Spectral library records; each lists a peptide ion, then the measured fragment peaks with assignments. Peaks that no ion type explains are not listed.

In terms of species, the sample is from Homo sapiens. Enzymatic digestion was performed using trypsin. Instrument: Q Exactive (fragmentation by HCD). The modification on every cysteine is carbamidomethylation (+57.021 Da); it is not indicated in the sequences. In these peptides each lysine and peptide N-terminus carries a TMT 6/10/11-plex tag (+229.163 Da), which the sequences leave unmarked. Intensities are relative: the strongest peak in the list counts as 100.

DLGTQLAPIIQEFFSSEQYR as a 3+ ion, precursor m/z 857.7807
120.08(14) "imm. F"
175.12(15) "y1"
183.15(35) "internal PI-CO"
211.14(28) "internal PI"
230.17(13) "cleaved tag"
242.15(8) "internal QL"
258.11(9) "internal QE"
324.23(6) "internal PII"
345.20(12) "b1"
458.28(9) "b2"
466.24(10) "y3"
515.30(14) "b3"
598.34(16) "b4-H2O"
616.35(19) "b4"
682.32(12) "y5"
716.42(15) "a5"
726.40(10) "b5-H2O"
744.41(100) "b5"
769.35(24) "y6"
916.42(25) "y7"
928.53(75) "b7"
1063.48(26) "y8"
1138.66(11) "b9"
1192.53(18) "y9"
1303.57(8) "y10-NH3"
1320.58(14) "y10"
1433.67(11) "y11"
1643.81(12) "y13"
Match probability: 99%

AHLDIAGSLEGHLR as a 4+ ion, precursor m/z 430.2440
173.13(5) "internal SL-CO"
175.12(16) "y1"
195.09(10) "internal GH"
201.12(17) "internal SL"
213.13(8) "y3++"
219.64(9) "b2++"
229.12(7) "internal LD"
230.17(56) "cleaved tag"
241.64(5) "y4++"
273.21(9) "a1"
288.20(15) "y2"
301.21(28) "b1"
333.69(100) "b4++"
390.23(15) "b5++"
410.27(12) "a2"
425.26(6) "y3"
425.75(8) "b6++"
438.27(44) "b2"
454.26(6) "b7++"
482.28(35) "y4"
593.32(6) "y5-H2O"
611.33(23) "y5"
666.38(29) "b4"
868.46(7) "y8"
939.49(7) "y9"
Match probability: 99%

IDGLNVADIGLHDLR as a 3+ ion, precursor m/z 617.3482
175.12(17) "y1"
230.17(19) "cleaved tag"
253.09(12) "internal HD"
270.65(11) "y4++"
286.14(5) "internal DGL"
288.20(68) "y2"
315.26(5) "a1"
343.25(7) "b1"
355.70(7) "y6++"
366.18(5) "internal LHD"
403.23(12) "y3"
412.24(5) "y7++"
421.25(5) "internal IGLH"
423.20(7) "internal GLHD"
458.28(25) "b2"
515.30(55) "b3"
523.26(4) "y4-NH3"
540.29(13) "y4"
600.39(18) "a4"
628.39(43) "b4"
653.37(6) "y5"
710.39(40) "y6"
714.43(12) "a5"
742.43(100) "b5"
823.48(23) "y7"
841.50(10) "b6"
912.53(4) "b7"
938.50(18) "y8"
1009.54(18) "y9"
1027.56(22) "b8"
Match probability: 99%